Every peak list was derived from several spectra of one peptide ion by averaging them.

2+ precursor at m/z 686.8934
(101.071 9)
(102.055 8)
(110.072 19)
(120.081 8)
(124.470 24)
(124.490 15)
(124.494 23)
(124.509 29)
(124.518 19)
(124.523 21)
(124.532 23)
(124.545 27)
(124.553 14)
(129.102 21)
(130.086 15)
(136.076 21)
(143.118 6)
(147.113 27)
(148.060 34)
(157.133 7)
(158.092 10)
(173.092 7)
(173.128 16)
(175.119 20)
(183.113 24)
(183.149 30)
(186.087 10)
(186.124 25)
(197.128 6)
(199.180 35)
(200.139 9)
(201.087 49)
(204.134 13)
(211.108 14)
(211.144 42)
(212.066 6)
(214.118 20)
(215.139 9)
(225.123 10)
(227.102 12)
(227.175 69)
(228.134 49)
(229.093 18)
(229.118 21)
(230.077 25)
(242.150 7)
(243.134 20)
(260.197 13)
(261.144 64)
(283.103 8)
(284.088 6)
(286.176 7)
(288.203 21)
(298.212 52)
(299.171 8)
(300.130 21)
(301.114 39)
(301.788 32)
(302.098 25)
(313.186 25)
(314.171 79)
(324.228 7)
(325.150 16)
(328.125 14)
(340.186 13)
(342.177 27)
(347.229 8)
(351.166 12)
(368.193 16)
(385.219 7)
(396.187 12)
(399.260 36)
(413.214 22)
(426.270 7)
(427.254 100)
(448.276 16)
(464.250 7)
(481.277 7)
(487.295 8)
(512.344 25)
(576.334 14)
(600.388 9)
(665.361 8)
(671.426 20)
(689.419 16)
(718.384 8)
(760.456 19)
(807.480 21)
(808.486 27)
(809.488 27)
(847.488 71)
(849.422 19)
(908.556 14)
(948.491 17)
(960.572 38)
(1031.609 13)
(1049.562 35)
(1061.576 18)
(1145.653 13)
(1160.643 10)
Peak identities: 147.11 -> y1 +K; 347.23 -> y3 +TV; 448.28 -> y4 +T; 576.33 -> y5 +Q; 689.42 -> y6 +I; 760.46 -> y7 +A; 847.49 -> y8 +S; 960.57 -> y9 +L; 1031.61 -> y10 +A; 1145.65 -> y11 +N; 228.13 -> b2 +LN; 342.18 -> b3 +N; 413.21 -> b4 +A; 129.10 -> y1-H2O; 130.09 -> y1-NH3; 211.11 -> b2-NH3; 325.15 -> b3-NH3; 396.19 -> b4-NH3; 200.14 -> a2; 385.22 -> a4; 299.17 -> internal NAL; 300.13 -> internal NNA; 313.19 -> internal AIQ; 101.07 -> immonium Q
Leading candidate: LNNALSAIQTTVK
Estimated confidence: 0.99
Formula: C59H105N17O20
Backbone bonds with an ion: 10 of 12
Protein: Uncharacterized HTH-type transcriptional regulator YbcM (ybcM, P77634)
Stretches of unproven order: L1-N2, T11-V12

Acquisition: The sample is from Escherichia coli. The method of fragmentation was HCD.